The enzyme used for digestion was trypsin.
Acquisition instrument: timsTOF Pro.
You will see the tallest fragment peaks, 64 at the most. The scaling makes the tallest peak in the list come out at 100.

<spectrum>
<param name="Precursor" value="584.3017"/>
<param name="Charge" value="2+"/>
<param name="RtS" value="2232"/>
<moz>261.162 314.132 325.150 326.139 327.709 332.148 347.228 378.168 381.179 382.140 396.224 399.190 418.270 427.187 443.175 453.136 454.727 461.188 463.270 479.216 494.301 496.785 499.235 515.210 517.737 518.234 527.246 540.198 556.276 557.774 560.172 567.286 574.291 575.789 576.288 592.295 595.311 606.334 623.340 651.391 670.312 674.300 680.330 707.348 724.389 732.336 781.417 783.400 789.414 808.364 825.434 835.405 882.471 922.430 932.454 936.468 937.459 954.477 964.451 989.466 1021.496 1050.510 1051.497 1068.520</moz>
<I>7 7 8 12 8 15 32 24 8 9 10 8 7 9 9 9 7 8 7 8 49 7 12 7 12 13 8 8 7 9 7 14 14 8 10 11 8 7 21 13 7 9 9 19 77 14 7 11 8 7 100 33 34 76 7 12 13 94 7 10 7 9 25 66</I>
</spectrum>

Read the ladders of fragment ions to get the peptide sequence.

With m/z 584.3017 and charge 2+, the precursor has a neutral mass of 1166.589 Da.

y ladder, read from the C-terminal end, beginning with water plus a proton (19.018):
y 347.228: +328.210 = residues left unassigned
y 494.301: +147.073 = F
y 623.340: +129.039 = E
y 724.389: +101.049 = T
y 825.434: +101.045 = T
y 954.477: +129.043 = E
y 1068.520: +114.043 = N
Subtract the last y ion from the whole peptide (MH+): 99.08 = V

Together the steps give VNETTEF[gap 328.210], with each open stretch written as its mass.

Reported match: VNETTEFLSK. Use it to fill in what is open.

- LSK: calculated 328.211, observed 328.210
Peptide mass: 1166.582 Da (calculated).

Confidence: 0.99
Marked peaks: 347.228 (y3); 494.301 (y4); 623.340 (y5); 724.389 (y6); 825.434 (y7); 954.477 (y8); 1068.520 (y9); 674.300 (b6); 936.468 (y8-H2O); 937.459 (y8-NH3); 1050.510 (y9-H2O); 1051.497 (y9-NH3); 325.150 (b3-H2O); 326.139 (b3-NH3); 427.187 (b4-NH3); 527.246 (b5-H2O); 575.789 (p-NH3 2+); 261.162 (internal FL); 332.148 (internal ETT); 378.168 (internal TEF); 461.188 (internal ETTE); 479.216 (internal TTEF); 576.288 (p-NH3 2+ M+1)